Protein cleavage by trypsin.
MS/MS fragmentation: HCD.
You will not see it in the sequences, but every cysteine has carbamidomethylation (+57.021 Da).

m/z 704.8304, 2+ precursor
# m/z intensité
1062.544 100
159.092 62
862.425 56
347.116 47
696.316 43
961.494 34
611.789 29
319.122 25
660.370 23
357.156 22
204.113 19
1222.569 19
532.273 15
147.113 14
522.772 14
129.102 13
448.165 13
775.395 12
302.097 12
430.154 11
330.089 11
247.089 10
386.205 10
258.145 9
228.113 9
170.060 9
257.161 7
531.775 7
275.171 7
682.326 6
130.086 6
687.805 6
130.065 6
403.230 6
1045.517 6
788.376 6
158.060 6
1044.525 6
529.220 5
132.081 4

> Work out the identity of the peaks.
1062.544 y9, 159.092 immonium W, 862.425 y7, 347.116 b2, 696.316 p-NH3++, 961.494 y8, 611.789 y10++, 319.122 a2, 660.370 y5, 1222.569 y10, 532.273 y4, 147.113 y1, 522.772 y9-H2O++, 129.102 y1-H2O, 448.165 b3, 775.395 y6, 430.154 b3-H2O, 386.205 y3-NH3, 258.145 y2-NH3, 257.161 y2-H2O, 531.775 y9++, 275.171 y2, 130.086 y1-NH3, 403.230 y3, 1045.517 y9-NH3, 1044.525 y9-H2O, 529.220 b4-H2O

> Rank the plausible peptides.
WCTVSDKEQQK - 99%

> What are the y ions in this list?
y1, y2, y3, y4, y5, y6, y7, y8, y9 and y10.

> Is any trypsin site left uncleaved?
Number missed: 1, directly after K7.

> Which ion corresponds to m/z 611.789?
m/z 611.789 represents y10++, namely the last 10 residues (CTVSDKEQQK), charge 2+.

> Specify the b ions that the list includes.
b2 and b3.